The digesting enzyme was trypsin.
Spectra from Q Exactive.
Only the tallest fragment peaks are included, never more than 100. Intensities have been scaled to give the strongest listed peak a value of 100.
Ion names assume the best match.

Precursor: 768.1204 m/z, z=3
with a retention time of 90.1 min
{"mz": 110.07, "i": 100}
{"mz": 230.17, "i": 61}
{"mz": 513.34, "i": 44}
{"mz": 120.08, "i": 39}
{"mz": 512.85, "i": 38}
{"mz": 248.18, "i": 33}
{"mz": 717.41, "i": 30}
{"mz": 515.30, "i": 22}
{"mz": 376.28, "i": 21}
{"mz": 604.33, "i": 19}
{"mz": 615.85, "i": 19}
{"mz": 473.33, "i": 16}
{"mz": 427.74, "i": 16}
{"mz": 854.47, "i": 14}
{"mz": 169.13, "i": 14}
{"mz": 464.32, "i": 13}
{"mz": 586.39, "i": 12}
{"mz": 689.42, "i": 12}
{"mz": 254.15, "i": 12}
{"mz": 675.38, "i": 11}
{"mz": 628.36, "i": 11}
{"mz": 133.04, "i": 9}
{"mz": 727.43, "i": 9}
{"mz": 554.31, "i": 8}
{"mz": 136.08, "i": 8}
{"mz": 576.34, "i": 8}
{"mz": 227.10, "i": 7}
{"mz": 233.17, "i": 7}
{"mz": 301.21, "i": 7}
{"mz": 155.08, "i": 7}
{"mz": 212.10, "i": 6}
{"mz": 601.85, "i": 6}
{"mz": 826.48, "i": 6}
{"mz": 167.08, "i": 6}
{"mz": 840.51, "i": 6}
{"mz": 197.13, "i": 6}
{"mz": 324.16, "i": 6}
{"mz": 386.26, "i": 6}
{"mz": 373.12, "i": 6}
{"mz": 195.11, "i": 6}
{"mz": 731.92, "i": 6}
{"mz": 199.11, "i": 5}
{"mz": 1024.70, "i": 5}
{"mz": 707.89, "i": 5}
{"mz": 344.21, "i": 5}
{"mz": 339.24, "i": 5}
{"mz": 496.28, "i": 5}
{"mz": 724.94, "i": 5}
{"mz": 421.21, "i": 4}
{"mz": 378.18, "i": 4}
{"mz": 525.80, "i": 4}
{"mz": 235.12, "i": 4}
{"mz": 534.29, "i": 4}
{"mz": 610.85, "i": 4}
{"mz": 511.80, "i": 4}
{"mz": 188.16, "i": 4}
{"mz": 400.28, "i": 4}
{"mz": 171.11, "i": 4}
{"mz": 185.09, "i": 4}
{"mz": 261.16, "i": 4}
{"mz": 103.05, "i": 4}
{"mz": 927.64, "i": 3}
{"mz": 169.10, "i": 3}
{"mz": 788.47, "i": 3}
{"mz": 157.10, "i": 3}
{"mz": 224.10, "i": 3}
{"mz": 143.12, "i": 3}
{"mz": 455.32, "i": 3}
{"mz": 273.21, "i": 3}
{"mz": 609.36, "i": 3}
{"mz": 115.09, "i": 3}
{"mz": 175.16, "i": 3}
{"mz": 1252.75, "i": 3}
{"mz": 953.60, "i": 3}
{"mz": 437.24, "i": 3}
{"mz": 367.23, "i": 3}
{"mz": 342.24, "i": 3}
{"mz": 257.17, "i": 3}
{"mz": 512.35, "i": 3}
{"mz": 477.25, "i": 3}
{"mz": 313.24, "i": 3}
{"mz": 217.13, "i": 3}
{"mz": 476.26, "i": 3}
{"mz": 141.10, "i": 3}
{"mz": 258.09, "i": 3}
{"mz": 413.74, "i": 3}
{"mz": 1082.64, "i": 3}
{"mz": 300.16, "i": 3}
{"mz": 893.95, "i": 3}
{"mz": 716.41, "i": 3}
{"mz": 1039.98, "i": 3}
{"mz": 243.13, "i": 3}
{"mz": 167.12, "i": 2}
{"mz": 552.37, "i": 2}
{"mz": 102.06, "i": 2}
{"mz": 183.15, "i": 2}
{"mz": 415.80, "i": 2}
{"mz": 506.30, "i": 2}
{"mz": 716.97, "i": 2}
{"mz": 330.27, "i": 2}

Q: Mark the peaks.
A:
376.28 → y1
513.34 → y2
257.17 → y2^2
628.36 → y3
727.43 → y4
840.51 → y5
953.60 → y6
1082.64 → y7
1252.75 → y9
724.94 → y11^2
344.21 → b2
604.33 → b4
717.41 → b5
854.47 → b6
427.74 → b6^2
476.26 → b7^2
525.80 → b8^2
554.31 → b9^2
610.85 → b10^2
675.38 → b11^2
731.92 → b12^2
788.47 → b13^2
601.85 → b10-18^2
576.34 → a4
689.42 → a5
826.48 → a6
254.15 → int(PVG)
300.16 → int(GLE)
367.23 → int(PVGL)
496.28 → int(PVGLE)
609.36 → int(PVGLEL)
102.06 → Imm-E
110.07 → Imm-H
136.08 → Imm-Y
230.17 → whole tag

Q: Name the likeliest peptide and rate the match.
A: [+229.1629]-GGPYLHPVGLELLVDHK[+229.1629]
Chance of being right: 0.99

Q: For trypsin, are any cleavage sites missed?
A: No missed cleavages.

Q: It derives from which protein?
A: Primary amine oxidase, liver isozyme (Q29437), residues 235 to 251; it is shared, with other genes numbering 1.

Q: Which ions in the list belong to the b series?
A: b2, b4, b5, b6, b7, b8, b9, b10, b11, b12 and b13.

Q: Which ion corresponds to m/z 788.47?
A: The peak at m/z 788.47 belongs to b13^2, i.e. the first 13 residues (GGPYLHPVGLELL), charge 2+.